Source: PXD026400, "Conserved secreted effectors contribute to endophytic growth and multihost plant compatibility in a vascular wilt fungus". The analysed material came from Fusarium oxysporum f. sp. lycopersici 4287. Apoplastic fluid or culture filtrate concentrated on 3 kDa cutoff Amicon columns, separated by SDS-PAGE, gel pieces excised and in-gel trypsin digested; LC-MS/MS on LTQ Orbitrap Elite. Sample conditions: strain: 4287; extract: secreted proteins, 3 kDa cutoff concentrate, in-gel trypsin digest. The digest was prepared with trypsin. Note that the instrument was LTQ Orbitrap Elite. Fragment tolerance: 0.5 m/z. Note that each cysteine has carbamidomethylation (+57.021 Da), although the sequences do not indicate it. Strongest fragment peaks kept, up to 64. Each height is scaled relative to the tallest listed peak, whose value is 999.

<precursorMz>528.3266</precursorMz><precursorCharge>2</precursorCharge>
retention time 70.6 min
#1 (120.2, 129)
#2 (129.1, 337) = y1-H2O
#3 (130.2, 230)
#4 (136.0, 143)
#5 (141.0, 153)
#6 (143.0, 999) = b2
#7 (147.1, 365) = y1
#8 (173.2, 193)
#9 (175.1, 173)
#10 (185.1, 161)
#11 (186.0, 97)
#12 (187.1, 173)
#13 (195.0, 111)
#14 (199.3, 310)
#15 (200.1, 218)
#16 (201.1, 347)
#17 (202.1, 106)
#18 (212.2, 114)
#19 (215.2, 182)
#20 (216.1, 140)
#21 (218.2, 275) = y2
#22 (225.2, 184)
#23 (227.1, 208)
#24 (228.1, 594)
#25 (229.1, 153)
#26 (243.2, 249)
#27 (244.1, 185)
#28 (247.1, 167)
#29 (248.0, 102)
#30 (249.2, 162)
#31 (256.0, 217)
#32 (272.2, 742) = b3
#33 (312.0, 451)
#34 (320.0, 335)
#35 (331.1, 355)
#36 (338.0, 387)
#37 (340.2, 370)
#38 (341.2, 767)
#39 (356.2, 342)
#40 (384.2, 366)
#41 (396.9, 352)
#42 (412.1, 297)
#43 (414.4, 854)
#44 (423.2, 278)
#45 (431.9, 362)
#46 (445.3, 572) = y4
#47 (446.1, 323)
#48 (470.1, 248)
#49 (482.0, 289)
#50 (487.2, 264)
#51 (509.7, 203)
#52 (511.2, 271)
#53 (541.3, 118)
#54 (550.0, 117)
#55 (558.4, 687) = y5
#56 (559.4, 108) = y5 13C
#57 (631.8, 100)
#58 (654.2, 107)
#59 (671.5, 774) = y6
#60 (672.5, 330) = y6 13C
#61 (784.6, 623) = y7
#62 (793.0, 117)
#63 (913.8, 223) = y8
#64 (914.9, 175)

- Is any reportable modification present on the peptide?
  None.

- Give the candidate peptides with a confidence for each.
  {"AAELLINLAK": "99%"}

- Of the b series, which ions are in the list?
  b2 and b3.

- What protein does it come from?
  FAD dependent oxidoreductase domain-containing protein (FOXG_09110, A0A0J9WNY9), residues 168 to 177.

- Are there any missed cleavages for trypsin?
  It has none.